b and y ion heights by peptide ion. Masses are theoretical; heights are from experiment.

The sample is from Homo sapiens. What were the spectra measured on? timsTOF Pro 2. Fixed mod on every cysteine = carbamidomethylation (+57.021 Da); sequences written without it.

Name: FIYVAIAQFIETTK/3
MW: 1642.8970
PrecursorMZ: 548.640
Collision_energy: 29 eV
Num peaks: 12
261.160 44 b(2)
424.223 28 b(3)
469.253 55 y(8)++
478.251 48 y(4)
523.292 34 b(4)
591.335 9 y(5)
692.380 49 y(12)++
707.413 19 b(6)
738.403 100 y(6)
866.462 42 y(7)
937.499 40 y(8)
1050.583 22 y(9)

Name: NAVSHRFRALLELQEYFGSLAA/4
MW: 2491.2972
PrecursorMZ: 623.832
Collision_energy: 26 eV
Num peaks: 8
418.230 60 y(5)
754.428 56 b(13)++
818.458 100 b(14)++
882.979 44 b(15)++
964.510 45 b(16)++
1039.554 34 b(9)
1066.555 44 b(18)++
1110.071 68 b(19)++

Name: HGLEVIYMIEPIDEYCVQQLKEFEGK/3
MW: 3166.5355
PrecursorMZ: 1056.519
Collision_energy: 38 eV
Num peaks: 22
437.214 5 b(4)
536.283 9 b(5)
649.367 7 b(6)
737.383 4 y(6)
812.430 10 b(7)
850.467 7 y(7)
943.471 7 b(8)
991.980 7 y(16)++
1056.501 100 y(17)++
1056.555 13 b(9)
1106.584 1 y(9)
1113.043 9 y(18)++
1178.564 6 y(19)++
1185.597 5 b(10)
1205.652 5 y(10)
1260.095 7 y(20)++
1316.637 4 y(21)++
1365.683 10 y(11)
1366.172 7 y(22)++
1487.235 3 y(24)++
1510.761 2 b(13)
1515.746 2 y(25)++

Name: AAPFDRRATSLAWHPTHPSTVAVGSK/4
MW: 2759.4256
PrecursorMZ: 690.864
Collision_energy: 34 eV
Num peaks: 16
234.145 47 y(2)
407.720 100 b(7)++
461.272 44 y(5)
590.820 40 y(12)++
659.349 46 y(13)++
661.388 34 y(7)
722.378 48 b(13)++
748.420 58 y(8)
752.389 77 y(14)++
790.908 46 b(14)++
844.449 52 y(16)++
845.473 59 y(9)
887.965 54 y(17)++
958.487 50 b(17)++
982.532 20 y(10)
1180.632 43 y(12)

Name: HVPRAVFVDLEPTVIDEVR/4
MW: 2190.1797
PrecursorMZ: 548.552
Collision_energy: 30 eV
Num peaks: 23
274.187 58 y(2)
403.230 23 y(3)
404.235 20 b(7)++
453.769 40 b(8)++
464.759 41 y(8)++
511.283 64 b(9)++
518.257 57 y(4)
567.825 90 b(10)++
631.341 73 y(5)
632.346 100 b(11)++
660.394 8 b(6)
680.872 38 b(12)++
730.409 15 y(6)
731.396 27 b(13)++
807.462 15 b(7)
831.457 26 y(7)
906.531 59 b(8)
928.510 36 y(8)
929.507 28 y(16)++
1021.558 45 b(9)
1027.568 17 y(18)++
1134.642 34 b(10)
1263.684 15 b(11)

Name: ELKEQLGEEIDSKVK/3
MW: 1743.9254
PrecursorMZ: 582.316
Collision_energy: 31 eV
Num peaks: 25
345.213 73 y(6)++
371.229 38 b(3)
374.276 28 y(3)
409.735 42 y(7)++
461.308 100 y(4)
464.243 45 b(8)++
502.767 86 y(9)++
528.764 37 b(9)++
576.335 79 y(5)
585.306 22 b(10)++
628.330 37 b(5)
686.336 29 b(12)++
687.859 73 y(12)++
689.419 23 y(6)
741.414 24 b(6)
751.907 28 y(13)++
798.436 17 b(7)
808.449 52 y(14)++
818.462 61 y(7)
927.478 91 b(8)
947.504 53 y(8)
1004.526 64 y(9)
1056.521 16 b(9)
1117.610 22 y(10)
1371.664 10 b(12)

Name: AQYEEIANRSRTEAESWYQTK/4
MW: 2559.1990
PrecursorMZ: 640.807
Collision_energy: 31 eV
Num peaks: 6
200.103 62 b(2)
363.166 35 b(3)
539.282 37 y(4)
571.262 100 y(9)++
812.394 17 y(6)
874.914 59 b(15)++

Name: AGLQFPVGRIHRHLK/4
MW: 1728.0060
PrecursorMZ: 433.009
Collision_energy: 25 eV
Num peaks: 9
242.150 57 b(3)
345.712 58 y(5)++
397.256 36 y(3)
508.815 41 y(8)++
558.349 48 y(9)++
606.875 100 y(10)++
680.410 90 y(11)++
690.416 25 y(5)
744.439 50 y(12)++